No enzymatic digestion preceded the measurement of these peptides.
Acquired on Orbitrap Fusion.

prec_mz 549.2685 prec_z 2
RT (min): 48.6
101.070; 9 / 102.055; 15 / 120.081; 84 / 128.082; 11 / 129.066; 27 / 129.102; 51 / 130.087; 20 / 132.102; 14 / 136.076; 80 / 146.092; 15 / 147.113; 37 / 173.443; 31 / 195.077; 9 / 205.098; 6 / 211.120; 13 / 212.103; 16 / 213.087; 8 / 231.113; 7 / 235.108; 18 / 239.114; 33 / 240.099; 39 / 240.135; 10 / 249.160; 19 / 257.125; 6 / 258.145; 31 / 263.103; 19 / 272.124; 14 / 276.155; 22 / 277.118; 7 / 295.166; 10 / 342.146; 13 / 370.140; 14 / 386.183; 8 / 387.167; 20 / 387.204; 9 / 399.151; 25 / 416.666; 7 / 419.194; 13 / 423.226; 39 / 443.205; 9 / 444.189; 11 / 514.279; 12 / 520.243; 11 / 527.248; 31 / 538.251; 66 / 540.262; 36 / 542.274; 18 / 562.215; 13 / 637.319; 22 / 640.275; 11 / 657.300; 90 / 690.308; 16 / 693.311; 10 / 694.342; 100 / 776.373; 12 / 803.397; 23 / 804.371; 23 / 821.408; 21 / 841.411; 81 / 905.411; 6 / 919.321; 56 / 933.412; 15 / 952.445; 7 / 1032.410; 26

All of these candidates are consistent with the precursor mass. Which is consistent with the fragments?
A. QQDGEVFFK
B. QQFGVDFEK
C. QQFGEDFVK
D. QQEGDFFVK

B.

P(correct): 99%
Peak assignments:
y1 147.11
y2 276.16
y3 423.23
y4 538.25
y5 637.32
y6 694.34
y7 841.41
b2 257.13
y1-H2O 129.10
y1-NH3 130.09
y2-H2O 258.15
y4-H2O 520.24
y8-NH3 952.45
b2-H2O 239.11
b2-NH3 240.10
b3-H2O 386.18
b3-NH3 387.17
b4-H2O 443.21
b4-NH3 444.19
b5-H2O 542.27
b6-H2O 657.30
b7-H2O 804.37
b8-H2O 933.41
a1 101.07
prec-H2O++ 540.26
int. FG 205.10
int. DF-CO 235.11
int. DF 263.10
int. GVD 272.12
int. FE 277.12
int. FGVD 419.19
immonium E 102.06
immonium F 120.08